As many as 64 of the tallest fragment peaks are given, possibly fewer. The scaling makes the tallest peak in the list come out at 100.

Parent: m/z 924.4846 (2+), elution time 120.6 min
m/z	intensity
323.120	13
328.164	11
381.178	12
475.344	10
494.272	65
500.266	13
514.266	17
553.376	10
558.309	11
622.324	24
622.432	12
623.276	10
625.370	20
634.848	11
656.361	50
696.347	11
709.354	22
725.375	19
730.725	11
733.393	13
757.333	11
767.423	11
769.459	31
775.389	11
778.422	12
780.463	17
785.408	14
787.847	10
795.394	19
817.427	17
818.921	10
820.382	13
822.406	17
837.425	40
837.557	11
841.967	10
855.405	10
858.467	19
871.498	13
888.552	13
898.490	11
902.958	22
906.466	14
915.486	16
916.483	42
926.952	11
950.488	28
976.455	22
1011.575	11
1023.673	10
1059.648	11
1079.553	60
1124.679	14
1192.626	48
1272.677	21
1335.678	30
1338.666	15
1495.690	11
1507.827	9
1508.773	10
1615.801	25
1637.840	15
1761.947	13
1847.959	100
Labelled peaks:
y3 +SM(ox)K	381.178
y4 +L	494.272
y5 +Q	622.324
y6 +S	709.354
y7 +Q	837.425
y8 +L	950.488
y9 +E	1079.553
y10 +I	1192.626
y11 +E(me)	1335.678
y14++ +QGL	817.427
b6	656.361
b7 +I	769.459
b8 +E	898.490
b9 +L	1011.575
y7-NH3	820.382
precursor-H2O++	915.486
Call: TLQGLE(me)IELQSQLSM(ox)K (confidence 0.45); else TIQGLE(me)IELQSQLSM(ox)K (confidence 0.45)
Observed mass: 1846.955 Da

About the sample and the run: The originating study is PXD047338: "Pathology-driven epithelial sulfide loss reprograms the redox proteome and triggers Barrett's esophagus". The biological material was derived from Homo sapiens. Recorded for this sample: material: esophageal biopsy. The protein sample was treated with trypsin for digestion. Tandem mass spectra were obtained on timsTOF Pro 2.